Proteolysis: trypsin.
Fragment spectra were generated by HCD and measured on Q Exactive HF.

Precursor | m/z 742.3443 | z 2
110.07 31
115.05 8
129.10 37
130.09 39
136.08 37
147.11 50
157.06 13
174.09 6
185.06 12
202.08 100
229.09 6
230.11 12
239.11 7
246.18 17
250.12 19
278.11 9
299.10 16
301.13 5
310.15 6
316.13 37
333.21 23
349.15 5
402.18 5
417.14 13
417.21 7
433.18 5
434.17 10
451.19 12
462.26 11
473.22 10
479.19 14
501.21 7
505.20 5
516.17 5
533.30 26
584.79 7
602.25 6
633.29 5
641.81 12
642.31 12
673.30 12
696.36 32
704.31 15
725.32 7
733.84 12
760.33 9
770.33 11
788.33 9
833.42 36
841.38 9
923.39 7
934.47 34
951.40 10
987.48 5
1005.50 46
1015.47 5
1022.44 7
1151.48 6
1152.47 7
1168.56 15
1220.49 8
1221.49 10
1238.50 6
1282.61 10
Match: SNNYATHYAESVK
Conf.: near certain
Also possible: none
Monoisotopic mass: 1482.6739 Da
Backbone bonds with an ion: 11 of 12
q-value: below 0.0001
Peak annotations: 110.07 imm(H) | 129.10 y1-H2O | 130.09 y1-NH3 | 136.08 imm(Y) | 147.11 y1 | 174.09 a2 | 185.06 b2-NH3 | 202.08 b2 | 229.09 NN internal | 239.11 TH internal | 246.18 y2 | 250.12 NY-CO internal | 278.11 NY internal | 299.10 b3-NH3 | 301.13 HY internal | 310.15 ATH internal | 316.13 b3 | 333.21 y3 | 349.15 NYA internal | 402.18 THY internal | 417.21 y7 2+ | 451.19 a4 | 462.26 y4 | 473.22 YATH internal | 479.19 b4 | 501.21 HYAE internal | 533.30 y5 | 584.79 y10 2+ | 633.29 y11-NH3 2+ | 641.81 y11 2+ | 642.31 y11 2+ isotope | 696.36 y6 | 733.84 parent-NH3 2+ | 770.33 b7-H2O | 788.33 b7 | 833.42 y7 | 934.47 y8 | 951.40 b8 | 1005.50 y9 | 1022.44 b9 | 1151.48 b10 | 1168.56 y10 | 1220.49 b11-H2O | 1221.49 b11-NH3 | 1238.50 b11 | 1282.61 y11